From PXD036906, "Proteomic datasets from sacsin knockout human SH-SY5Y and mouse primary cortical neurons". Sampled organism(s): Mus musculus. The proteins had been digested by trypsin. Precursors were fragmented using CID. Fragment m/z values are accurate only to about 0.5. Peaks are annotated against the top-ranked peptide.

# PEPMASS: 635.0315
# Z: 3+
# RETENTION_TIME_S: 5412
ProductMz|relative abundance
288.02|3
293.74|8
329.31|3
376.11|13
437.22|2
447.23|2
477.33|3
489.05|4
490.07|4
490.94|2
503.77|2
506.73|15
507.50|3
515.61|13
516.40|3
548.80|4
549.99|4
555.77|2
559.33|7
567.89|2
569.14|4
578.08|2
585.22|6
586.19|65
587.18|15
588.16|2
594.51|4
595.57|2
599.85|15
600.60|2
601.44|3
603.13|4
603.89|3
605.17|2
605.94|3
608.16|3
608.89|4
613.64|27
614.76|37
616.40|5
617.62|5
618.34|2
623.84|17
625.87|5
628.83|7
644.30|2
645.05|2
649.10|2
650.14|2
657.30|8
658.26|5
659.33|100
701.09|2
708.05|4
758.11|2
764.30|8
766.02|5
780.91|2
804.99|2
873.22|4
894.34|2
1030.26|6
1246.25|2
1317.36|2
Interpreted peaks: y1 +K[TMT6plex] = 376.11, y3 +PL = 586.19, y3^2 = 293.74, y4 +A = 657.30, y6 +SE = 873.22, b8 = 1030.26, b8^2 = 515.61, b9^2 +S = 559.33, b10^2 +E = 623.84, b11^2 +A = 659.33, b13^2 +PL = 764.30, b8-H2O^2 = 506.73, b10-H2O^2 = 614.76, y3 iso1 = 587.18
Assignment: [TMT6plex]-GTEAIETVSEAPLK[TMT6plex] (secure, 99%)
Chemical formula: C78[13C]8H145N17[15N]2O28; Monoisotopic mass: 1902.0716 Da; Mass error: +0.6 ppm; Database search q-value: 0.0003; From protein: Nuclear receptor corepressor 2 (Ncor2, Q9WU42); Position in protein: 879-892; Neutral mass: 1902.073 Da